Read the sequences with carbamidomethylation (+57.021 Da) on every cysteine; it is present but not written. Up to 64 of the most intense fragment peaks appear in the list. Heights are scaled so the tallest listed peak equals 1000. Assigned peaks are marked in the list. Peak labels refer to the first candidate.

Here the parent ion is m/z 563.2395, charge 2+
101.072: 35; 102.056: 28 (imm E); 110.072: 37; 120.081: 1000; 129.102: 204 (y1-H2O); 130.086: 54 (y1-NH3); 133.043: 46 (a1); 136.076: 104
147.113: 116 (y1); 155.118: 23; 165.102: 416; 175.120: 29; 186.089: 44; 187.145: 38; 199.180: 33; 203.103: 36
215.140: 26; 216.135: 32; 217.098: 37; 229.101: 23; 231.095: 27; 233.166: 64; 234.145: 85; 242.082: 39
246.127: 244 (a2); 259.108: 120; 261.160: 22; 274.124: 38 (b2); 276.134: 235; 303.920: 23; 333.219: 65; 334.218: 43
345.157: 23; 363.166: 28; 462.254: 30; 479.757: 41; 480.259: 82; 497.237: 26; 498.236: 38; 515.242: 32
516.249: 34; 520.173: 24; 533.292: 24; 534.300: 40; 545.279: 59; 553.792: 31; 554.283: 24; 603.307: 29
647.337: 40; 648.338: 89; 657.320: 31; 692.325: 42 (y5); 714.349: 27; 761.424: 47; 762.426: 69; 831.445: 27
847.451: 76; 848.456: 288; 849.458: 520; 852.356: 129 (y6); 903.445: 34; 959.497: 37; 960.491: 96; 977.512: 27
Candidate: CICTEEWK
Est. probability: 0.90
PTMs: only the fixed ones | Theoretical neutral mass: 1124.4631 Da | Mass error: +1.2 ppm | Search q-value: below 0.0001 | From protein: Adhesion G-protein coupled receptor G7 (Adgrg7, Q8BM96) | Organism: Mus musculus | Neutral mass: 1124.464 Da | Order not fixed by the main ion series: C1-I2, T4-W7
Probable second peptide in the scan: FQSLNAEVSK (2+), giving y2 234.15, b2 276.13, b3 363.17, y4 462.25, y5 533.29, y6 647.34, y8 847.45

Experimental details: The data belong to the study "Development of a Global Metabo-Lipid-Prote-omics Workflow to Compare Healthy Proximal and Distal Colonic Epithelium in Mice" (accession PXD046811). The sample was obtained from Mus musculus. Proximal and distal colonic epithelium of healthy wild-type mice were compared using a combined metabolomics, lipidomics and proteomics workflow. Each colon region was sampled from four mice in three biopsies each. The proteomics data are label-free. Sample details: genotype: wild type; health: healthy. Protein digestion was performed with trypsin. Peptides were fragmented with HCD and the spectra were recorded on Q Exactive HF-X.